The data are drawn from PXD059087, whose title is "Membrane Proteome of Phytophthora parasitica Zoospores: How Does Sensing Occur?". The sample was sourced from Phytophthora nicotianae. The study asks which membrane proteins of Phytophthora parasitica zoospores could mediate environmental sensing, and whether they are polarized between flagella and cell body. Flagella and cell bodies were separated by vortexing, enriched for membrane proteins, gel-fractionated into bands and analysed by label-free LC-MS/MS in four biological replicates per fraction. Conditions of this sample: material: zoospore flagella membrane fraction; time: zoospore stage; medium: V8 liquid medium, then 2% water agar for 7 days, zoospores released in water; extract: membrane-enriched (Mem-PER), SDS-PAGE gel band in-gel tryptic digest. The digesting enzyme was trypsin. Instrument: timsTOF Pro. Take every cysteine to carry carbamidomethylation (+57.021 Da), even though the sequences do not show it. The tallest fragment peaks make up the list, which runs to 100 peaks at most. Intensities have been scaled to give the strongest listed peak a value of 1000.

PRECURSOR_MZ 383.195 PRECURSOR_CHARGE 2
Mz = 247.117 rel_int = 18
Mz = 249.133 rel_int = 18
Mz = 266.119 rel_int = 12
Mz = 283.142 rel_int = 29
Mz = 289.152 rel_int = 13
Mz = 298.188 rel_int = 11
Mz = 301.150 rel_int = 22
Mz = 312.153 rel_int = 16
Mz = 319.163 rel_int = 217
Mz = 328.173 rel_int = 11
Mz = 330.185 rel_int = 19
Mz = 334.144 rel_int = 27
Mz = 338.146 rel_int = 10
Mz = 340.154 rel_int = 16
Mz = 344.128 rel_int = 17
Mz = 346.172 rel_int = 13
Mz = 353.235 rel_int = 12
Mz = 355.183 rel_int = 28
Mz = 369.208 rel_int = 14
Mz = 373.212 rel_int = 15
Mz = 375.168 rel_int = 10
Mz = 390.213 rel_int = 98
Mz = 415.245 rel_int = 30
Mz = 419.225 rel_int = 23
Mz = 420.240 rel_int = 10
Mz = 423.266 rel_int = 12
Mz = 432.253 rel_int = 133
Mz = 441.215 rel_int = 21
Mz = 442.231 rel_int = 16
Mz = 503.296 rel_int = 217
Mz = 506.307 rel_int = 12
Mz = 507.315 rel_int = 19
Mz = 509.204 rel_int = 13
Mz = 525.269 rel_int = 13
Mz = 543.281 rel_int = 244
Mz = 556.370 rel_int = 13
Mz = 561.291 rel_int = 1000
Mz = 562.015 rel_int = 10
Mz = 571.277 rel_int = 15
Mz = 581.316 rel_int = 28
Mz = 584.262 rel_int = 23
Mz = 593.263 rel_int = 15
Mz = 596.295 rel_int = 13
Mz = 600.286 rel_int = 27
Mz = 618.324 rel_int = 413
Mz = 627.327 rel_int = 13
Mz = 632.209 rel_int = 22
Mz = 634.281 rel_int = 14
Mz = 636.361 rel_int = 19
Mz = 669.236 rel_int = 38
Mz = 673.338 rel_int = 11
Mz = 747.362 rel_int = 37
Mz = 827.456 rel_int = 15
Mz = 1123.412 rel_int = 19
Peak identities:
ion	m/z
y3+ +DGK	319.163
y4+ +I	432.253
y5+ +E	561.291
b3+ +GFE	334.144
y3-H2O+	301.150
y5-H2O+	543.281
y6-NH3++	346.172
Peptide candidates:
* GFEIDGK [0.65]
* something else [0.35]